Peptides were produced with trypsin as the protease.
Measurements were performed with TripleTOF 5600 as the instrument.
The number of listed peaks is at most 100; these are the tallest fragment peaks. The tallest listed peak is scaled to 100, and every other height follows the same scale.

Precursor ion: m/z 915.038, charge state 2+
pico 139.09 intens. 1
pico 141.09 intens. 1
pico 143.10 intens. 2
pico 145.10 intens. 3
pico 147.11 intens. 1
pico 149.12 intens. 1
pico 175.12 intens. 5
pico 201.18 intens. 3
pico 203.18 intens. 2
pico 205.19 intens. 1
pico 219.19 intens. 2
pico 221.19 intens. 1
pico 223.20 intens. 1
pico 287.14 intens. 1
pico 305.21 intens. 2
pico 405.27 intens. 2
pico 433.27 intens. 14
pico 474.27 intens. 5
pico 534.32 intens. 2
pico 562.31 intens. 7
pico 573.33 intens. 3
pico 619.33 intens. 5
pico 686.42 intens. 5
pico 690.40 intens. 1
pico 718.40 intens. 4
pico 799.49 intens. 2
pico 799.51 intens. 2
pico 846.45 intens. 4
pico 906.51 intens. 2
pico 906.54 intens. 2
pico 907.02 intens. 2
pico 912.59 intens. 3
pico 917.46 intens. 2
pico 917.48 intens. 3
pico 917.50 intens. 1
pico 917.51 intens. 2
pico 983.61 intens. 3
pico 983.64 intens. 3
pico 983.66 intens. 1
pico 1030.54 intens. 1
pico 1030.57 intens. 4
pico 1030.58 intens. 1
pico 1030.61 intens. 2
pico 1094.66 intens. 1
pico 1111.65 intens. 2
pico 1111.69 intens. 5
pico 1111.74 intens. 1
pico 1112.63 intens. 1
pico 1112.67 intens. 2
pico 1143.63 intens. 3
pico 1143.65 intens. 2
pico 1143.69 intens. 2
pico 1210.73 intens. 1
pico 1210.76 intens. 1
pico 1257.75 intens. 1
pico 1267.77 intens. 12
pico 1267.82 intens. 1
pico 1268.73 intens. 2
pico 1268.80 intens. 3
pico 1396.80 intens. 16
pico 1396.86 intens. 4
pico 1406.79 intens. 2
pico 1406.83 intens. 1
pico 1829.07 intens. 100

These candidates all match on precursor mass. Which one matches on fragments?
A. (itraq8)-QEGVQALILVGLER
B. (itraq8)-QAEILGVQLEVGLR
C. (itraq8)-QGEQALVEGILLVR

A, that is, (itraq8)-QEGVQALILVGLER.

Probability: 0.99
Peak annotations: 1829.07 -> precursor, 1396.80 -> y13, 433.27 -> b1, 1267.77 -> y12, 562.31 -> b2, 175.12 -> y1, 686.42 -> y6, 474.27 -> y4, 1111.69 -> y10, 619.33 -> b3, 846.45 -> b5, 718.40 -> b4, 912.59 -> y8, 983.61 -> y9, 573.33 -> y5, 1143.65 -> b8, 906.54 -> precursor-NH3++, 305.21 -> cleaved tag, 534.32 -> a2, 405.27 -> a1, 799.51 -> y7, 917.50 -> b6, 690.40 -> y13-NH3++, 1210.76 -> y11, 287.14 -> y2-NH3, 1094.66 -> y10-NH3, 1030.58 -> b7